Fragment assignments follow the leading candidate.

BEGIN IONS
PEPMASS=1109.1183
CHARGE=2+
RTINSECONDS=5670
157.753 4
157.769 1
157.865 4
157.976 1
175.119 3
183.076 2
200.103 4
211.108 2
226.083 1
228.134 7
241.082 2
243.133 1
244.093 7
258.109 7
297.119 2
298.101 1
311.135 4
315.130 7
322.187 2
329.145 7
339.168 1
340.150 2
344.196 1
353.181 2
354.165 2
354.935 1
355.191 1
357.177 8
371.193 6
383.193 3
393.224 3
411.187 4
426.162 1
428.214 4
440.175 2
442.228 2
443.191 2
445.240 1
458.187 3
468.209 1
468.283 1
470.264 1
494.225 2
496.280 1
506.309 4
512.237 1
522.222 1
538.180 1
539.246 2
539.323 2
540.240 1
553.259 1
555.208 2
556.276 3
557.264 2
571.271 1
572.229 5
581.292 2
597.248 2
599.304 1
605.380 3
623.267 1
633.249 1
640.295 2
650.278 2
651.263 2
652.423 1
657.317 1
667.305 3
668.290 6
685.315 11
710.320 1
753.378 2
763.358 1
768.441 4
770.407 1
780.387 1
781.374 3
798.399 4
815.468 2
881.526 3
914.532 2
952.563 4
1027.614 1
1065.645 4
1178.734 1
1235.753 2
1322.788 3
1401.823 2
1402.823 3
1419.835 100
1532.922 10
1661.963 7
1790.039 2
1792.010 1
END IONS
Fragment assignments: [(175.119, "y(1)"), (322.187, "y(2)"), (393.224, "y(3)"), (506.309, "y(4)"), (605.380, "y(5)"), (768.441, "y(6)"), (881.526, "y(7)"), (952.563, "y(8)"), (1065.645, "y(9)"), (1178.734, "y(10)"), (1235.753, "y(11)"), (1322.788, "y(12)"), (1419.835, "y(13)"), (1532.922, "y(14)"), (1661.963, "y(15)"), (228.134, "b(2)"), (357.177, "b(3)"), (428.214, "b(4)"), (556.276, "b(5)"), (685.315, "b(6)"), (798.399, "b(7)"), (1401.823, "y(13)-H2O"), (1402.823, "y(13)-NH3"), (211.108, "b(2)-NH3"), (339.168, "b(3)-H2O"), (340.150, "b(3)-NH3"), (411.187, "b(4)-NH3"), (539.246, "b(5)-NH3"), (667.305, "b(6)-H2O"), (668.290, "b(6)-NH3"), (780.387, "b(7)-H2O"), (781.374, "b(7)-NH3"), (657.317, "a(6)"), (770.407, "a(7)"), (200.103, "AQ internal"), (226.083, "NE-H2O internal"), (243.133, "EI internal"), (244.093, "NE internal"), (258.109, "QE internal"), (297.119, "NEA-H2O internal"), (311.135, "EAQ-H2O internal"), (315.130, "NEA internal"), (329.145, "EAQ internal"), (353.181, "QEI-H2O internal"), (371.193, "QEI internal"), (442.228, "AQEI internal"), (443.191, "NEAQ internal"), (458.187, "EAQE internal"), (468.283, "PSGLL internal"), (539.323, "PSGLLA internal")]
Peptide: LNEAQEIPSGLLALYVLAFR
Certainty: confident
Not ruled out: none
Elemental formula: C103H165N25O29 | Monoisotopic mass: 2216.2205 Da | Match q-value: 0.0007 | Source protein: Transcobalamin 1 (TCN1, A0A0B4UD87) | Order not fixed by the main ion series: L1-N2

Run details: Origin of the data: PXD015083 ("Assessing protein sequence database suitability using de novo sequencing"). Hydrogel squeezed from ampullae of Lorenzini, diluted in PPS surfactant/Tris, reduced (TCEP), alkylated (iodoacetamide), trypsin digested overnight, acidified, MCX solid phase extraction; label-free data-dependent LC-MS/MS on Orbitrap. Recorded for this sample: organism: Leucoraja erinacea (little skate); material: ampullae of Lorenzini hydrogel; extract: tryptic digest, MCX solid phase extraction. The peptides come from proteins digested with trypsin. Fragmentation = HCD.